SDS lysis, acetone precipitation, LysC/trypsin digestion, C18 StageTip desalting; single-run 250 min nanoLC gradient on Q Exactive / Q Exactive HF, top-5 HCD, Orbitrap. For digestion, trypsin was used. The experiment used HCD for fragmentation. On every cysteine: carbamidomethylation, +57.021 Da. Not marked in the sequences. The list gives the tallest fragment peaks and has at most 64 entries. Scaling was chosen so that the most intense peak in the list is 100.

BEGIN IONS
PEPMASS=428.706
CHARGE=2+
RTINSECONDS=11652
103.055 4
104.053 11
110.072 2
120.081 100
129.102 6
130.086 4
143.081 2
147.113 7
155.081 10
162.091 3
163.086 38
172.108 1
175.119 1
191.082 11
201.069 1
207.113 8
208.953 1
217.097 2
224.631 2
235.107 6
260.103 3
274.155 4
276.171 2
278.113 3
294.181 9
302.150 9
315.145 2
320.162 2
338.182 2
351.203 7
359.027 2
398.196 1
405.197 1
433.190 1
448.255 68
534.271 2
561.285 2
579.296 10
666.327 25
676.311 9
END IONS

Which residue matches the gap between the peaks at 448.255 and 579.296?
A gap of 131.041 fits methionine (M), residue mass 131.040.

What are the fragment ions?
| m/z | ion |
|---|---|
| 147.113 | y1 |
| 294.181 | y2 |
| 351.203 | y3 |
| 448.255 | y4 |
| 224.631 | y4++ |
| 579.296 | y5 |
| 666.327 | y6 |
| 191.082 | b1 |
| 278.113 | b2 |
| 129.102 | y1-H2O |
| 130.086 | y1-NH3 |
| 276.171 | y2-H2O |
| 260.103 | b2-H2O |
| 163.086 | a1 |
| 155.081 | int. PG |
| 302.150 | int. PGF |
| 433.190 | int. MPGF |
| 104.053 | immonium M |
| 120.081 | immonium F |

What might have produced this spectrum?
1. [Carbamyl]-FSMPGFK (confidence 0.99)

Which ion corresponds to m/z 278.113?
Ion b2 is the peak at m/z 278.113: the first 2 residues (FS), charge 1+.

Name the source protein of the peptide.
Neuroblast differentiation-associated protein AHNAK (AHNAK, Q09666), residues 885 to 891.